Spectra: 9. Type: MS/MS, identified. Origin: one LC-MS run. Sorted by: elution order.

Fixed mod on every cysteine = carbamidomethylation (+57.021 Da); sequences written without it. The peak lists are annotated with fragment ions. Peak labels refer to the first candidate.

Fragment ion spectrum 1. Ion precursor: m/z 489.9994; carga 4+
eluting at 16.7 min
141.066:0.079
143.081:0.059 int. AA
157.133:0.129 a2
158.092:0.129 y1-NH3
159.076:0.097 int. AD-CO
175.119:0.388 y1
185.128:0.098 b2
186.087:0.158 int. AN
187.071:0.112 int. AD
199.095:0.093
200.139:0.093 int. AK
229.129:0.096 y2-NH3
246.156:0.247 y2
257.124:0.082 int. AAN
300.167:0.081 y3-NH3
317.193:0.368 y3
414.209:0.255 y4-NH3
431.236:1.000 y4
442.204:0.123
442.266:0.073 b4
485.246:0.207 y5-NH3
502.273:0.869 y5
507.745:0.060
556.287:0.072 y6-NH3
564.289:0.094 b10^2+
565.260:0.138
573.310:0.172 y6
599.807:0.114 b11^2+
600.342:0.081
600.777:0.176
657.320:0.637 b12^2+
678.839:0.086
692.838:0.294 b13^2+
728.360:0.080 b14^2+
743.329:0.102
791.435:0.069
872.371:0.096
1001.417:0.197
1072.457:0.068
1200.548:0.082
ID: LAKEEAEREAADAAANAAR
Certainty: secure, 99%
Matched intensity: 81%; Species: Roseburia intestinalis; Order not shown by the fragments: L1-A2, K3-E4, E5-A10

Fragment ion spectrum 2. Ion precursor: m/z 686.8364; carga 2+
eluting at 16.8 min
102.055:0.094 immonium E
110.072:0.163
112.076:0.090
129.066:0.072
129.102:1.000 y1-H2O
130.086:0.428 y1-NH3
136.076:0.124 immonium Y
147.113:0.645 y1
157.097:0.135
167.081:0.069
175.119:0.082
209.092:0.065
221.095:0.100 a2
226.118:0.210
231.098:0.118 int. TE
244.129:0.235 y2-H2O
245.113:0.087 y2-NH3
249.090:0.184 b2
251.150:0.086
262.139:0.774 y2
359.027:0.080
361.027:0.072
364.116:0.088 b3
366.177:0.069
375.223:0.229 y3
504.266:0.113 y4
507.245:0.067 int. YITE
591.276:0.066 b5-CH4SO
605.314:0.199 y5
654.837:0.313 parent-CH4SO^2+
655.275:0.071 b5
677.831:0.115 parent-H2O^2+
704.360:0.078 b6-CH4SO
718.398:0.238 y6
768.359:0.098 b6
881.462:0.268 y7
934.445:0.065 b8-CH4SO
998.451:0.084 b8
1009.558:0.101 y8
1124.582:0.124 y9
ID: M(+15.99)TDKYITEIDK
Certainty: secure, 99%
Matched intensity: 84%; Species: Roseburia intestinalis; Order not shown by the fragments: M1-T2

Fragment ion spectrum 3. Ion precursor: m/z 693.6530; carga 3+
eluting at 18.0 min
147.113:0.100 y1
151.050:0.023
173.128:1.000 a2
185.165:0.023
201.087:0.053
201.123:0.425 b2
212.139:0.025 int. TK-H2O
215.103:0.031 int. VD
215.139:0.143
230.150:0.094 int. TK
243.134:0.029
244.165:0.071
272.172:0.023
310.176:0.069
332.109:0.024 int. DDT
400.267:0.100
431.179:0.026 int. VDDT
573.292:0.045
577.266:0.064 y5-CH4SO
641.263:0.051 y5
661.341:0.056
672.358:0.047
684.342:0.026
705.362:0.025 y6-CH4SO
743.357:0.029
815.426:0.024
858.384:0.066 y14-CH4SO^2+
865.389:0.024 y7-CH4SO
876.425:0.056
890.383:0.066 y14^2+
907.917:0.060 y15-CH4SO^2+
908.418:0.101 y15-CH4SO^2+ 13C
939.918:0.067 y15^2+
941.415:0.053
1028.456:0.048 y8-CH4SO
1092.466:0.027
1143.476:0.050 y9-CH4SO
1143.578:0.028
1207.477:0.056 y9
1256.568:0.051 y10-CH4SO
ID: SLVDDTKIDYCKEM(+15.99)M(+15.99)AK
Certainty: probable, 90%
Matched intensity: 73%; Species: Roseburia intestinalis; Order not shown by the fragments: S1-L2, D4-I8, D9-K12, E13-A16

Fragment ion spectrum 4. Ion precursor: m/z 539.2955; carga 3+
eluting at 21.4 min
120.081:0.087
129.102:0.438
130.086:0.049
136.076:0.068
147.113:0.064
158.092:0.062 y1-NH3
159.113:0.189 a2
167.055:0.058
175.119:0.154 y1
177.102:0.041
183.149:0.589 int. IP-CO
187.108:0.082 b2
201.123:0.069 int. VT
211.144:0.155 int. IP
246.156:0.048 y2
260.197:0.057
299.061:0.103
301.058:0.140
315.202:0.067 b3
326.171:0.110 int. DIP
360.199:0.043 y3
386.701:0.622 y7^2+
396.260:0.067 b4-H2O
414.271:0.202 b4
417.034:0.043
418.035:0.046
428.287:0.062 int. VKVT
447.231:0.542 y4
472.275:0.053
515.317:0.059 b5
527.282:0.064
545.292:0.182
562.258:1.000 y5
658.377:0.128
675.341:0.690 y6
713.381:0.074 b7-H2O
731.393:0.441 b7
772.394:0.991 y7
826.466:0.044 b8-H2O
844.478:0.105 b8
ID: SVKVTTDIPLDSNAR
Certainty: secure, 99%
Matched intensity: 80%; Species: Roseburia intestinalis; Order not shown by the fragments: S1-V2, T6-D7

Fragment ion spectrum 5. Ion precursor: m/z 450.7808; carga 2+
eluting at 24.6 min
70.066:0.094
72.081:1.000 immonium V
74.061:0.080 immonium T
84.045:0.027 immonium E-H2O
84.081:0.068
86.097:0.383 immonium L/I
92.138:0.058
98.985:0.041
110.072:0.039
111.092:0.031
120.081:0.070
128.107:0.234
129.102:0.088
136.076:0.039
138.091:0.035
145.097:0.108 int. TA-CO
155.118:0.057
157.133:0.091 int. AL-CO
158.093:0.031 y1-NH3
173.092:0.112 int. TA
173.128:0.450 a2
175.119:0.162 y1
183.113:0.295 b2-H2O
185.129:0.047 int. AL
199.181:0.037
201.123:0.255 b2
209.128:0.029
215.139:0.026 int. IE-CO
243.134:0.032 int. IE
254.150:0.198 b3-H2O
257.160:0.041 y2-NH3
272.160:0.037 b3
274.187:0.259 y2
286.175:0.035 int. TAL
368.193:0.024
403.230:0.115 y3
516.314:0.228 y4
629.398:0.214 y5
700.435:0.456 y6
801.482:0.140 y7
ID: VTALIEVR
Certainty: secure, 99%
Matched intensity: 84%; Order not shown by the fragments: none

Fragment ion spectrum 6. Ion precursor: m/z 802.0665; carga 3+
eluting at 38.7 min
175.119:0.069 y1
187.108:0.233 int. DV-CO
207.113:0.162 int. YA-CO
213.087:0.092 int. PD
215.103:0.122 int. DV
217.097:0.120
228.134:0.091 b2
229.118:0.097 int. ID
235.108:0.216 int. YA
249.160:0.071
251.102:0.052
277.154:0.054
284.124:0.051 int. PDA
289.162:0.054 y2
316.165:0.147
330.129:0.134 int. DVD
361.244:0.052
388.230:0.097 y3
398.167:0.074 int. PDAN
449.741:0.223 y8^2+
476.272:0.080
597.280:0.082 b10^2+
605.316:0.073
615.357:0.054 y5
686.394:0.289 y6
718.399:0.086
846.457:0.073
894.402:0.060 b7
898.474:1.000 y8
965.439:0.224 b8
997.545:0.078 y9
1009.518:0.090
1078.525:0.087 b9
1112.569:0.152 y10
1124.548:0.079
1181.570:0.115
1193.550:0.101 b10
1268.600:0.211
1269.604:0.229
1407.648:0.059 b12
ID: INEKMDYAIDVDVPDANIVNR
Certainty: secure, 99%
Matched intensity: 72%; Species: Roseburia intestinalis; Order not shown by the fragments: I1-N2, E3-Y7, P14-D15, N17-I18

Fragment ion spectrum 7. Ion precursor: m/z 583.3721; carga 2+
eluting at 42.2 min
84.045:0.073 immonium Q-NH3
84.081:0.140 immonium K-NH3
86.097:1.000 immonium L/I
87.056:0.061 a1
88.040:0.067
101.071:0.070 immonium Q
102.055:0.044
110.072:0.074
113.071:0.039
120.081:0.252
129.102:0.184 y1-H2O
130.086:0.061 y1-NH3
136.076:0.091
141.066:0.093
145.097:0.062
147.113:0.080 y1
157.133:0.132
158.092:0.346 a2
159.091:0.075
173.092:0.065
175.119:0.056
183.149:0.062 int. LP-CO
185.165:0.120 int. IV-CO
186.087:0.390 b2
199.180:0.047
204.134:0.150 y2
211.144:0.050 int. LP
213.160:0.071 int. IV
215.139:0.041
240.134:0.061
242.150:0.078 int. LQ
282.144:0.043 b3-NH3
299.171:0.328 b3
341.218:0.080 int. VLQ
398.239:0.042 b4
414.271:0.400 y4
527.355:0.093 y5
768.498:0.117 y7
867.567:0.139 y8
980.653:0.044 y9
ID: NAIVLQLPIGK
Certainty: secure, 99%
Matched intensity: 78%; Order not shown by the fragments: N1-A2, L5-Q6, P8-I9

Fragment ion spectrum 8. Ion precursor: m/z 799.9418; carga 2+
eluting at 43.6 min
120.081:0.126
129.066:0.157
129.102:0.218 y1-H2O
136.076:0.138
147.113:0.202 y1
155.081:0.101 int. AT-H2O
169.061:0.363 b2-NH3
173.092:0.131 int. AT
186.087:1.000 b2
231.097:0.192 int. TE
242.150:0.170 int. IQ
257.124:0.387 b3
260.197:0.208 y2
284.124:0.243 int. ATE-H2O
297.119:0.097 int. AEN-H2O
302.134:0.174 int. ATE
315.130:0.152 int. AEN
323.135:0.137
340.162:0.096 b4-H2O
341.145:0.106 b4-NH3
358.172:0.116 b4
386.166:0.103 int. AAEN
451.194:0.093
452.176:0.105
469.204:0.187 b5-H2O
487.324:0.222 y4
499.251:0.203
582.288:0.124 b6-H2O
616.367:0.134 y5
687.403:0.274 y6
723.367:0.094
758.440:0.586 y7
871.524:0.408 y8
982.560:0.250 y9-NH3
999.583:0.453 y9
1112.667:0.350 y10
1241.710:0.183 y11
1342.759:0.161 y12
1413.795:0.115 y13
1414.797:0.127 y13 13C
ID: GQATEIQIAAENILK
Certainty: secure, 99%
Matched intensity: 88%; Species: Roseburia intestinalis; Order not shown by the fragments: G1-Q2, N12-I13

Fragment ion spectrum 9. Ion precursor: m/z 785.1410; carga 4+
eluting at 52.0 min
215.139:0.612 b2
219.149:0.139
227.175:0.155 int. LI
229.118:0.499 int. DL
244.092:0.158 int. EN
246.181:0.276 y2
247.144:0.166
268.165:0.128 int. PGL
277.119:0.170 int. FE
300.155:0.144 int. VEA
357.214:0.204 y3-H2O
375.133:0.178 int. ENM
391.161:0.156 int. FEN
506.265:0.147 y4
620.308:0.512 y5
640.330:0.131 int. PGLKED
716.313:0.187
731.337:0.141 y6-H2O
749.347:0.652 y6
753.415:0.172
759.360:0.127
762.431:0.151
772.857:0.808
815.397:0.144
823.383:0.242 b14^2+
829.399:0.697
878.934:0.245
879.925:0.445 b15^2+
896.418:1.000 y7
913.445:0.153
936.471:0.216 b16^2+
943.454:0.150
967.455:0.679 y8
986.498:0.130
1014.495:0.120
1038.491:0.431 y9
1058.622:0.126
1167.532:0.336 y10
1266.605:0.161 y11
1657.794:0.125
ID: ITPGLKEDLCKDCDLIVEAAFENMEVK
Certainty: probable, 90%
Matched intensity: 68%; Order not shown by the fragments: I1-T2, P3-D14, M24-E25, V26-K27

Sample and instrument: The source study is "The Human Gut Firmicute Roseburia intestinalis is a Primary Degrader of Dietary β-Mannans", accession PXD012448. Origin (species): Roseburia intestinalis L1-82. Conditions of this sample: strain: L1-82; genome: PRJNA30005; medium: YCFA with 0.5% acetylated galactoglucomannan; time: mid-exponential phase. Digest: trypsin. Measured on Q Exactive (HCD).